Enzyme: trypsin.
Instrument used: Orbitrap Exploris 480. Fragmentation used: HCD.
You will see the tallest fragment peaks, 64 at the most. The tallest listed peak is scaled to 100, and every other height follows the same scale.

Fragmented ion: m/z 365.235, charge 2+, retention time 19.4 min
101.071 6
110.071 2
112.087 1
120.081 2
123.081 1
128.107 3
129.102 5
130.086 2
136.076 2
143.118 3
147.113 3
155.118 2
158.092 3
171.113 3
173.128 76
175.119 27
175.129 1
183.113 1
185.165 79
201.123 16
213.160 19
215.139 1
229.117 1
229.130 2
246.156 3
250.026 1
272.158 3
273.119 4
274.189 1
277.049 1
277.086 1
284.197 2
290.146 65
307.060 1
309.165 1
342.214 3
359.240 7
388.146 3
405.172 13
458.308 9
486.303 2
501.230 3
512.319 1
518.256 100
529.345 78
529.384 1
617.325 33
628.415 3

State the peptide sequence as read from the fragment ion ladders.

Neutral precursor mass: 728.455 Da, from m/z 365.235 at charge 2+.

From a start of water plus a proton (19.018), the y ions read from the C-terminal end:
y1 175.119: +156.101 = R
y2 246.156: +71.037 = A
y3 359.240: +113.084 = L/I
y4 458.308: +99.068 = V
y5 529.345: +71.037 = A
y6 628.415: +99.070 = V
Step from the last y ion to MH+: 101.05 = T

b ions, from the N-terminus, starting at a proton (1.007):
b2 201.123: +200.116 = possibly L/I + S, or T + V
b3 272.158: +71.035 = A

The peptide that matches is TVAVLAR, with a calculated mass of 728.454 Da. The masses do not tell L from I, so that choice is not read from the ladders.

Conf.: very high
Annotated peaks:
| m/z | ion |
|---|---|
| 175.119 | y1+ |
| 246.156 | y2+ |
| 359.240 | y3+ |
| 458.308 | y4+ |
| 529.345 | y5+ |
| 628.415 | y6+ |
| 201.123 | b2+ |
| 272.158 | b3+ |
| 158.092 | y1-NH3+ |
| 229.130 | y2-NH3+ |
| 342.214 | y3-NH3+ |
| 512.319 | y5-NH3+ |
| 183.113 | b2-H2O+ |
| 173.128 | a2+ |
| 284.197 | int(AVL) |
| 112.087 | R-NH3 immonium |